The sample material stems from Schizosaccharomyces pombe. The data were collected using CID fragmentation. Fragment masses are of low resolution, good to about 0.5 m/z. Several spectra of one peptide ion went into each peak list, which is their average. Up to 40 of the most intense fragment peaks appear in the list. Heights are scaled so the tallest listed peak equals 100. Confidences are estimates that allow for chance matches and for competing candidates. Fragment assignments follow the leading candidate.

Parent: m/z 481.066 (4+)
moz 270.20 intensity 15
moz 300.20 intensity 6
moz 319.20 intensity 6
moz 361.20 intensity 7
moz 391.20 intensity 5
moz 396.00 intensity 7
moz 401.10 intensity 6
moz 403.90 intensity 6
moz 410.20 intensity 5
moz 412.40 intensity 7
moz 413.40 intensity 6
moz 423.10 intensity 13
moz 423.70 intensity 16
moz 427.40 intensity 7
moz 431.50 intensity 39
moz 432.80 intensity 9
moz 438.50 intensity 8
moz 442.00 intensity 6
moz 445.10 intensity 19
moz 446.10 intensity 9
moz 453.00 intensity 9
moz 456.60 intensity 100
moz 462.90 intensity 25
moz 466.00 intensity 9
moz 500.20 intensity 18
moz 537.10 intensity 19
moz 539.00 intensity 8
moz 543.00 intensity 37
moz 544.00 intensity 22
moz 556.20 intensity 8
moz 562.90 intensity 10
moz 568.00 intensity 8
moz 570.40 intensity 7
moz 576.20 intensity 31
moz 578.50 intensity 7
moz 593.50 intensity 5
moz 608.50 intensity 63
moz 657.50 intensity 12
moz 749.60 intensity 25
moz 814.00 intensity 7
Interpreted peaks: y3 319.20, y5 576.20, y8^2 423.10, y11^2 593.50, y12^2 657.50, y14^2 749.60, y14^3 500.20, b6 608.50, b10^2 539.00, b9-18^2 466.00
Rank 1: VPVKLAKVIKVLGRTGSR 99%
PTMs: none
Theoretical neutral mass: 1920.2360 Da